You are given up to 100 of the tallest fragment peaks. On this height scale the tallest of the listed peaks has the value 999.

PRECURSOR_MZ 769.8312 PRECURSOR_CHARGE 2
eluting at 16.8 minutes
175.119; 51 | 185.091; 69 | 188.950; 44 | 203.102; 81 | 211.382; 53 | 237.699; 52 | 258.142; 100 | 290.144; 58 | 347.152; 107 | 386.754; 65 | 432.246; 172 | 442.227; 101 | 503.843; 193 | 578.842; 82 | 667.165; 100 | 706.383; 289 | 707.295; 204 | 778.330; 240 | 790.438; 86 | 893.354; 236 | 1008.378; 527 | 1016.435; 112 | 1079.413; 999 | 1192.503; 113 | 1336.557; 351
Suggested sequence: TTSGLADDASNSEDR (prob. 99%)
Molecular formula: C58H95N19O30
Calculated monoisotopic mass: 1537.6492 Da
Bond coverage: 9 of 14
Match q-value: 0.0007
Ion assignments: 175.119 [y1], 185.091 [b2-H2O], 203.102 [b2], 258.142 [internal SGL], 290.144 [y2], 347.152 [b4], 442.227 [b5-H2O], 707.295 [y6], 778.330 [y7], 893.354 [y8], 1008.378 [y9], 1079.413 [y10], 1192.503 [y11], 1336.557 [y13]

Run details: Material from Arabidopsis thaliana was analysed. Sample conditions: strain: PSB-D cell culture; material: cell suspension culture cells. Enzyme: trypsin. The mass spectrometer used for acquisition was Q Exactive.